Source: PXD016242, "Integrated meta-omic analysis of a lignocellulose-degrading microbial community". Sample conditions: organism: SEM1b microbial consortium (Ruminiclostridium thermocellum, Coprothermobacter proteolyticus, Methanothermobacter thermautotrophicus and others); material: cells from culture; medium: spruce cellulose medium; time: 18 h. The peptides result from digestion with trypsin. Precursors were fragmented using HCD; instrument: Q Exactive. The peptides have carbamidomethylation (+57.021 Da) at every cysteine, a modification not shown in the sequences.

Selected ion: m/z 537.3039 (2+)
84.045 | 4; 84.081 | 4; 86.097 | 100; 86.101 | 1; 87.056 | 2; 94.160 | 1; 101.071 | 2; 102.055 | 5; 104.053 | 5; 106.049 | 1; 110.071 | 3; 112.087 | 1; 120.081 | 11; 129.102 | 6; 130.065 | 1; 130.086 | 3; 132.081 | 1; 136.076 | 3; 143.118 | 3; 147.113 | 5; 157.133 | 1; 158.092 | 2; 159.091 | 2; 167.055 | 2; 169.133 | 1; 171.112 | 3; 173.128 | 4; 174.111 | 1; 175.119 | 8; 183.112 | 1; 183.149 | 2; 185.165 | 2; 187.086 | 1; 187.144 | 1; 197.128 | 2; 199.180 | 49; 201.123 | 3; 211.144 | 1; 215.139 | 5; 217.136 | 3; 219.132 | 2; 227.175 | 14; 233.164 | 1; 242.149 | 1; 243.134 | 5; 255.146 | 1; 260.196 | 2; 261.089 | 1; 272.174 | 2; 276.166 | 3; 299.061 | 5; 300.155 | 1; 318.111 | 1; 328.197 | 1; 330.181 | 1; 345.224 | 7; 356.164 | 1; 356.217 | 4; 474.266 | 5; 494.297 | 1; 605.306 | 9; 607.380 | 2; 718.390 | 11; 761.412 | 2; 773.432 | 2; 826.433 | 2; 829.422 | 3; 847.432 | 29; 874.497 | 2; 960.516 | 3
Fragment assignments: 175.12: y1 +R; 345.22: y3 +GL; 474.27: y4 +E; 605.31: y5 +M; 718.39: y6 +L; 847.43: y7 +E; 960.52: y8 +I; 227.18: b2 +LI; 356.22: b3 +E; 158.09: y1-NH3; 328.20: y3-NH3; 829.42: y7-H2O; 199.18: a2; 143.12: internal GL-CO; 171.11: internal GL; 215.14: internal IE-CO; 243.13: internal IE; 261.09: internal ME; 300.16: internal EGL; 318.11: internal MEG; 84.05: E-H2O immonium; 86.10: L/I immonium; 102.06: E immonium; 104.05: M immonium; 112.09: R-NH3 immonium
Rank 1: LIELMEGLR
Assignment confidence: 99%
Modified residues: none; Theoretical neutral mass: 1072.5951 Da; Precursor error: -1.7 ppm; Intensity explained: 74%; Backbone bonds with an ion: 7 of 8; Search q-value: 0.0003; From protein: Probable glycine dehydrogenase (decarboxylating) subunit 1 (gcvPA, B5Y9D4); Residues: 427-435